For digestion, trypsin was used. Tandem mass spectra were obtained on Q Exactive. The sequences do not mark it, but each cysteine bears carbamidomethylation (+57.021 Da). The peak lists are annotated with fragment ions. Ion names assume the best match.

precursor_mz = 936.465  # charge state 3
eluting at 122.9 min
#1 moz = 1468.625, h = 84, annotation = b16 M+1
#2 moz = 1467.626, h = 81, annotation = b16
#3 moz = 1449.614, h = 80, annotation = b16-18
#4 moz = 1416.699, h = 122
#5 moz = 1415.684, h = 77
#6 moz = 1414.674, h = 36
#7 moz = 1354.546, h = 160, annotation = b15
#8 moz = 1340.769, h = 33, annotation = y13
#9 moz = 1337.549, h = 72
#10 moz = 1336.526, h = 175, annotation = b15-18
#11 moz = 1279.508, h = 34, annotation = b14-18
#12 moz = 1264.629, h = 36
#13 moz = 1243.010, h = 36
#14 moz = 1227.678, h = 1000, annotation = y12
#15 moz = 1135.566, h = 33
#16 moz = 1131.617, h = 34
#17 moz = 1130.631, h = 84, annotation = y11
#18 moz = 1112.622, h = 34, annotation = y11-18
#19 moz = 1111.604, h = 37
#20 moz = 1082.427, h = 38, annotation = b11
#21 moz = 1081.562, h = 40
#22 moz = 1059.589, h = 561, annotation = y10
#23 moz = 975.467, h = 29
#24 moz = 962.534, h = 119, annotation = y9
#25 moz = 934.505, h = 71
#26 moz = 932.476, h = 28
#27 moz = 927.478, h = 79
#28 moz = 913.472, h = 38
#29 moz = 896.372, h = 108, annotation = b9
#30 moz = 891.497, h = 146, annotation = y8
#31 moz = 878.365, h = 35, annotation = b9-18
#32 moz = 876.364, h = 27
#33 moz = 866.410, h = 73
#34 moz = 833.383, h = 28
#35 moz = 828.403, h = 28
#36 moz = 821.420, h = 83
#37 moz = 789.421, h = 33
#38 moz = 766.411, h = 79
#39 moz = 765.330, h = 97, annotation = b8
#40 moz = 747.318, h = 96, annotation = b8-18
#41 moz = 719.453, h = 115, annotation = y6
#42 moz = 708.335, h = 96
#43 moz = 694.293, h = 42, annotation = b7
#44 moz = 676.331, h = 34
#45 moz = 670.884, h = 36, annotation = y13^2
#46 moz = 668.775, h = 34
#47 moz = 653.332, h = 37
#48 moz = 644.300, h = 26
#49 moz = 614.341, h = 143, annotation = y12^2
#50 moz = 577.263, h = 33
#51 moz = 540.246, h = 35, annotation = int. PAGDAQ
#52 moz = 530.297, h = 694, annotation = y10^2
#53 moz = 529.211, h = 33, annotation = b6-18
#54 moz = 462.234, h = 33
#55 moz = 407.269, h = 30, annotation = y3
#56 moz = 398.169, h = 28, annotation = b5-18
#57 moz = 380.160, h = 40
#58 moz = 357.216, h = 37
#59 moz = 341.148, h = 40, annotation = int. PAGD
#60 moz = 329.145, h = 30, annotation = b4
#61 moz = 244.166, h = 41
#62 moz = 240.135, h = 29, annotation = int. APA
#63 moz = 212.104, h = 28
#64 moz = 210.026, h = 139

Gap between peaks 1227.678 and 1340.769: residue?
The separation is 113.091, consistent with leucine or isoleucine (L/I) at residue mass 113.084.

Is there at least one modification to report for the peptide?
None to report.

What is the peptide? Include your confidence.
EGAASMFAMGEGGTGIIPAPAGDAQILFK
Confidence in the match: very high

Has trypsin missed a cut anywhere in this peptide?
Count: 0.